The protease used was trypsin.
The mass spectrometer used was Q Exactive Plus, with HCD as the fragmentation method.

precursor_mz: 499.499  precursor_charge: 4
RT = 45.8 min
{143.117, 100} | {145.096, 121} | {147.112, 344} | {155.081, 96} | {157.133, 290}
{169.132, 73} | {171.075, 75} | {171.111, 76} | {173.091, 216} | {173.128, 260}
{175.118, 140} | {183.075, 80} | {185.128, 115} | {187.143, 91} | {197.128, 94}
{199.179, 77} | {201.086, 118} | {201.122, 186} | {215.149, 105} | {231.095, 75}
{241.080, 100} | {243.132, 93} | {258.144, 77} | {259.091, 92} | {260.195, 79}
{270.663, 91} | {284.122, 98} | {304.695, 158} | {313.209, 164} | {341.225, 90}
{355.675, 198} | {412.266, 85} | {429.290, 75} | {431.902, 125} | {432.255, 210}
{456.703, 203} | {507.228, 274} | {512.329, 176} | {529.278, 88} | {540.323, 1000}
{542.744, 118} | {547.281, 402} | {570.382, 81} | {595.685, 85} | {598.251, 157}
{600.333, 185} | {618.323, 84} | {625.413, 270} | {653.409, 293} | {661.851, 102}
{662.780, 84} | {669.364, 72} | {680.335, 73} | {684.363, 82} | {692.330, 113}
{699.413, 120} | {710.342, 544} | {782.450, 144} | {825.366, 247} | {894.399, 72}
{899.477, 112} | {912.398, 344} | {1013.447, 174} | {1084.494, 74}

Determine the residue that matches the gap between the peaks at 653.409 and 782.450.
It works out to 129.041, which fits glutamate (E) (residue mass 129.043).

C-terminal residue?
That is lysine (K).

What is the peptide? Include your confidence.
1. AIRAQIEEATSDYDREK (very high)

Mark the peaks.
m/z 540.323: b5+
m/z 710.342: y5+
m/z 547.281: y4+
m/z 147.112: y1+
m/z 912.398: y7+
m/z 653.409: b6+
m/z 157.133: a2+
m/z 507.228: y8++
m/z 625.413: a6+
m/z 825.366: y6+
m/z 173.091: internal-AT
m/z 432.255: y3+
m/z 456.703: y7++
m/z 355.675: y5++
m/z 512.329: a5+
m/z 1013.447: y8+
m/z 782.450: b7+
m/z 145.096: internal-AT-CO
m/z 542.744: y9++
m/z 201.086: internal-EA
m/z 185.128: b2+
m/z 692.330: y5-H2O+
m/z 241.080: internal-EE-H2O
m/z 155.081: internal-AT-H2O
m/z 243.132: internal-IE
m/z 259.091: internal-EE
m/z 270.663: b5++
m/z 341.225: b3+
m/z 529.278: y4-H2O+
m/z 412.266: b4+
m/z 662.780: y11-H2O++
m/z 183.075: internal-EA-H2O
m/z 258.144: y2-H2O+
m/z 231.095: internal-EE-CO
m/z 1084.494: y9+
m/z 894.399: y7-H2O+

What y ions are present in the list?
y1, y3, y4, y5, y6, y7, y8 and y9.

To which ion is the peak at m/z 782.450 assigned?
Assignment for m/z 782.450: b7+, i.e. the first 7 residues (AIRAQIE), charge 1+.

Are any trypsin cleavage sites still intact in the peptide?
After R3 and R15; 2 in total.

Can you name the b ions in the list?
b2, b3, b4, b5, b6 and b7.